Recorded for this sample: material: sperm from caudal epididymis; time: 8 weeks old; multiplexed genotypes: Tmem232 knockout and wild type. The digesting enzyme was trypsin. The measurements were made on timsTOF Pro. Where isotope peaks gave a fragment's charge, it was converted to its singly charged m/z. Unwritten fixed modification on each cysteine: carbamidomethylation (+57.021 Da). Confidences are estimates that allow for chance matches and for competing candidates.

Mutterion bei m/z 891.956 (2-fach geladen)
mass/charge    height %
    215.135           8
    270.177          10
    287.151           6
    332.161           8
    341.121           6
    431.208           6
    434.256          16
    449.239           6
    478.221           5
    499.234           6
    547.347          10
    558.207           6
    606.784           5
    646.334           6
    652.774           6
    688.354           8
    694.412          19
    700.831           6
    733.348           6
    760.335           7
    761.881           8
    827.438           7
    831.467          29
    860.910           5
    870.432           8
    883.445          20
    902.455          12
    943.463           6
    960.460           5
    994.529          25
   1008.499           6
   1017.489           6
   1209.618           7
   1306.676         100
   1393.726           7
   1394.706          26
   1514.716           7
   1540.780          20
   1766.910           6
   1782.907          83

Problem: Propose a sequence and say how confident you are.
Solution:
#1 ELFSPTNYHFLSSLK (99%)

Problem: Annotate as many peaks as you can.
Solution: y4 = 434.256, y5 = 547.347, y6 = 694.412, y7 = 831.467, y8 = 994.529, y10 = 1209.618, y11 = 1306.676, y12 = 1393.726, y13 = 1540.780, y14^2+ = 827.438, y12-H2O^2+ = 688.354, y13-H2O^2+ = 761.881, a2 = 215.135, p-NH3^2+ = 883.445, p = 1782.907, int(FSP) = 332.161, int(PTNYHF) = 760.335

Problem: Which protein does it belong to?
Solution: Beta-mannosidase (Manba, Q8K2I4), residues 780 to 794.